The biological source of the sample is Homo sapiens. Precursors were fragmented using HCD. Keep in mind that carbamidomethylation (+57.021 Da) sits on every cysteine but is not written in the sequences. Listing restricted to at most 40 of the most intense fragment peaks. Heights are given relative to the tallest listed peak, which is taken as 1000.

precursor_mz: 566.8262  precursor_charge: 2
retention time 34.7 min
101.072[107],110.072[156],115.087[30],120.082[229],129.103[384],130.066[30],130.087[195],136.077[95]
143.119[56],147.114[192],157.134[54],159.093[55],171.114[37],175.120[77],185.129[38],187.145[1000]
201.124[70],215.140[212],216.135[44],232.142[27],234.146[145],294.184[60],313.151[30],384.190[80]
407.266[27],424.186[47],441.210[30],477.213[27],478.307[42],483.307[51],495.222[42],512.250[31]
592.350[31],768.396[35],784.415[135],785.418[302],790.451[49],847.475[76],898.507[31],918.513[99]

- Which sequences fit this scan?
  TLAGPTNAIFK
Chance of being right: 0.99

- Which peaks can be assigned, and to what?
  120.082: immonium F, 129.103: y1-H2O, 130.087: y1-NH3, 147.114: y1, 157.134: internal LA-CO, 185.129: internal LA, 187.145: a2, 215.140: b2, 294.184: y2, 313.151: internal PTN, 384.190: internal PTNA, 407.266: y3, 478.307: y4, 592.350: y5, 790.451: y7, 847.475: y8, 918.513: y9

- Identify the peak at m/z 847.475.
  That's y8 at m/z 847.475, in other words the last 8 residues (GPTNAIFK), charge 1+.

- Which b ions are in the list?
  b2.

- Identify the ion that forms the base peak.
  The ion a2 gives the peak at m/z 187.145; it corresponds to the first 2 residues (TL), charge 1+, minus CO.

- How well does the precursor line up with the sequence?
  Error in ppm: +8.0 (calculated m/z 566.8217).